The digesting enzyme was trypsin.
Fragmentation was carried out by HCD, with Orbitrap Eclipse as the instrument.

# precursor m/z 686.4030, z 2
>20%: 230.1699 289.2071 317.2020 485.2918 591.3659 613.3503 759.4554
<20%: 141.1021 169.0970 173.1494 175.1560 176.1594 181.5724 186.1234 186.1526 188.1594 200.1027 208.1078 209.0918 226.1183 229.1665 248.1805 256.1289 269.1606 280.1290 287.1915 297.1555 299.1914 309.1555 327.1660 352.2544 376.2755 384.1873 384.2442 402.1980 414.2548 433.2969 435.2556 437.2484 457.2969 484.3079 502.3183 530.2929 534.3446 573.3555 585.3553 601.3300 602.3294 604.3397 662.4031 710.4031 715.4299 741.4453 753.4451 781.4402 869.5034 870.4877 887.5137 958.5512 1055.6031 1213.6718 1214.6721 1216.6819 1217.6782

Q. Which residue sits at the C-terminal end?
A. Lysine [K].

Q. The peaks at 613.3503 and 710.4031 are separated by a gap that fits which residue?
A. With a residue mass of 97.0528, proline (P) matches the gap of 97.0528.

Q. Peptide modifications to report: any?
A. Yes, namely a TMT 6/10/11-plex tag on the N-terminus and a TMT 6/10/11-plex tag on K10.

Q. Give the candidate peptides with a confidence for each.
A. [TMT6plex]-SPAQPAGTGK[TMT6plex]
Confidence: 99%

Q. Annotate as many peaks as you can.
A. cleaved tag at 230.1699 | y6 at 759.4554 | b1 at 317.2020 | a1 at 289.2071 | b4 at 613.3503 | b3 at 485.2918 | y4 at 591.3659 | y2 at 433.2969 | a4 at 585.3553 | a3 at 457.2969 | PAQ internal at 297.1555 | y5 at 662.4031 | y1 at 376.2755 | PA internal at 169.0970 | y9 at 1055.6031 | y3 at 534.3446 | PA-CO internal at 141.1021 | y7-NH3 at 870.4877 | y6-H2O at 741.4453 | QP internal at 226.1183 | y7-H2O at 869.5034 | b2 at 414.2548 | y8 at 958.5512 | y7-H2O 2+ at 435.2556 | y7 at 887.5137 | PAGT internal at 327.1660 | b6 at 781.4402 | a6 at 753.4451 | PAGTG internal at 384.1873 | b5 at 710.4031 | y4-H2O at 573.3555 | AQ internal at 200.1027

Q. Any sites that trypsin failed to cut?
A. Zero missed sites.

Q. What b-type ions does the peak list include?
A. b1, b2, b3, b4, b5 and b6.

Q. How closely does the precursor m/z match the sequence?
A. The calculated m/z comes out at 686.4035, for an error of -0.7 ppm.

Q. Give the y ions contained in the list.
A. y1, y2, y3, y4, y5, y6, y7, y8 and y9.